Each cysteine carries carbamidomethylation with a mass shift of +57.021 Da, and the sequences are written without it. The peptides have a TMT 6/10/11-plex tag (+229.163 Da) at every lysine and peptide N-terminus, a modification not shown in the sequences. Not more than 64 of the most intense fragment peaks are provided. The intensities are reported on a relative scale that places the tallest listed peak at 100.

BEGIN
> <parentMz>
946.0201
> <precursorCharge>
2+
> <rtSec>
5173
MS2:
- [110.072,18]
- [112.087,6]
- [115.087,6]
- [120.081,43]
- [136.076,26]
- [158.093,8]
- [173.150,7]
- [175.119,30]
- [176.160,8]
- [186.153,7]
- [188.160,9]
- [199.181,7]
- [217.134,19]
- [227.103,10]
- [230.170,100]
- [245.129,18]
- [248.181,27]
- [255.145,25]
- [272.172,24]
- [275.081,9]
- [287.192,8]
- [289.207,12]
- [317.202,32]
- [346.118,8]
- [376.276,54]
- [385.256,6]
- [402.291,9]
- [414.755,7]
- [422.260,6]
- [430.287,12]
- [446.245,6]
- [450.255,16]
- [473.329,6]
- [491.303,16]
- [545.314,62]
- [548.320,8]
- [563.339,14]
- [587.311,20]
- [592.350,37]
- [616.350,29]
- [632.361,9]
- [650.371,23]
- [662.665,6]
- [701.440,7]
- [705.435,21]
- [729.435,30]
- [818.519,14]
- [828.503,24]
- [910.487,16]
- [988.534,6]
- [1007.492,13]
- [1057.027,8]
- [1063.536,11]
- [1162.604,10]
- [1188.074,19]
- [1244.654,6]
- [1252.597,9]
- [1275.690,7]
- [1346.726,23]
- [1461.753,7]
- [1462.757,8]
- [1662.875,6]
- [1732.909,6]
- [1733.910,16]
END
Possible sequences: {"SLDALVCNAAVYLPR": "99%"}
PTMs: only the fixed ones
Formula: C81[13C]4H140N21[15N]O24S
Precursor error: +1.1 ppm
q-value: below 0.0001
Measured neutral mass: 1890.026 Da
Fragment ions:
230.170: cleaved tag
545.314: b3+
317.202: b1+
175.119: y1+
729.435: b5+
616.350: b4+
136.076: imm. Y
255.145: y2-NH3+
272.172: y2+
828.503: b6+
1346.726: y12+
430.287: b2+
289.207: a1+
1063.536: y9+
1162.604: y10+
402.291: a2+
548.320: y4+
1462.757: y13+ iso1
346.118: int CNA
158.093: y1-NH3+
1461.753: y13+
1275.690: y11+
701.440: a5+
988.534: b7+
112.087: imm. R-NH3
385.256: y3+
1244.654: b10+

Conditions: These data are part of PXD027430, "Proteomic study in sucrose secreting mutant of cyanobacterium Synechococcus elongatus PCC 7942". The sample was prepared from Synechococcus elongatus PCC 7942 = FACHB-805. The protein sample was treated with trypsin for digestion. MS instrument: Q Exactive HF.